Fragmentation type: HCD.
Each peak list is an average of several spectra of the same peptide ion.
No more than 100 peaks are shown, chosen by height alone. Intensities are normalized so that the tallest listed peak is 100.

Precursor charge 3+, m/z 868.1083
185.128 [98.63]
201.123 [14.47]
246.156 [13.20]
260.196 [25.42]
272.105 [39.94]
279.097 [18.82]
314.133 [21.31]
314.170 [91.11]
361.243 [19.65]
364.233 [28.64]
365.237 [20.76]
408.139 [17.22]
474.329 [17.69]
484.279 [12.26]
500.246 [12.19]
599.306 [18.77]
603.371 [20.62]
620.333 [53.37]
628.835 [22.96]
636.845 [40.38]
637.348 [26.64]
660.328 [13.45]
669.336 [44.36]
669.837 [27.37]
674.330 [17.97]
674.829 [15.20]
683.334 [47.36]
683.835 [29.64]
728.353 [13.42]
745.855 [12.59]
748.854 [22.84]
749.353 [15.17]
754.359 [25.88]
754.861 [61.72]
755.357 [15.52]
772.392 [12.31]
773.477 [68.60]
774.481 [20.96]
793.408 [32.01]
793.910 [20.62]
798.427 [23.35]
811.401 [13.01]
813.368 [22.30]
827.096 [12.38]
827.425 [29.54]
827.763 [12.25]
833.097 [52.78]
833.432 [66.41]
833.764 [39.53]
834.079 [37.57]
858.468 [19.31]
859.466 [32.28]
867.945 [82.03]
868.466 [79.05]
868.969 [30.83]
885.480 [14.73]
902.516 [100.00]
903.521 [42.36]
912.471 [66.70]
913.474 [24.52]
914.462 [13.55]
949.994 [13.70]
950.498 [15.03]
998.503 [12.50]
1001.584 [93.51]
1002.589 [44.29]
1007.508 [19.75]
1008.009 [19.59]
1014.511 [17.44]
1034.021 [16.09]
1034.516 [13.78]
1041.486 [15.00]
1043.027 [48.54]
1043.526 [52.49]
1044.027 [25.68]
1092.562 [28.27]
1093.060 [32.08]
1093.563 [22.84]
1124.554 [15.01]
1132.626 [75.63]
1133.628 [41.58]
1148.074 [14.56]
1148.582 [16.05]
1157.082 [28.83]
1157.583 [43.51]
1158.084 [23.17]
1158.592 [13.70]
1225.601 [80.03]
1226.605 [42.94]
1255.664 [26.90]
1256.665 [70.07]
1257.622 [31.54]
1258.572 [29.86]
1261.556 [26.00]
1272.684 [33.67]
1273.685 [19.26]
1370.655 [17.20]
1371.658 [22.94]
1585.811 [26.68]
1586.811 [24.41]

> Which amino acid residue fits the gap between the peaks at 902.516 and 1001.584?
The residue matching the gap of 99.068 is valine (V), residue mass 99.068.

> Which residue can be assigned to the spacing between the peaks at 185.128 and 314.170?
The spacing of 129.042 matches glutamate (E), whose residue mass is 129.043.

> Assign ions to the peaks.
mz,ion
260.196,y2 +LK
361.243,y3 +T
474.329,y4 +L
603.371,y5 +E
773.477,y7 +GI
902.516,y8 +E
1001.584,y9 +V
1132.626,y10 +M
185.128,b2 +AL
314.170,b3 +E
484.279,b5 +VA
599.306,b6 +D
798.427,b8 +KA
912.471,b9 +N
1124.554,b11 +PD
885.480,y8-NH3
1257.622,y23-NH3²⁺
774.481,y7 13C
903.521,y8 13C
913.474,b9 13C
1002.589,y9 13C
1133.628,y10 13C

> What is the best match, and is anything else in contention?
1. ALEVADKANPDMS[+57.0215]AMVEGIELTLK (confidence 99%)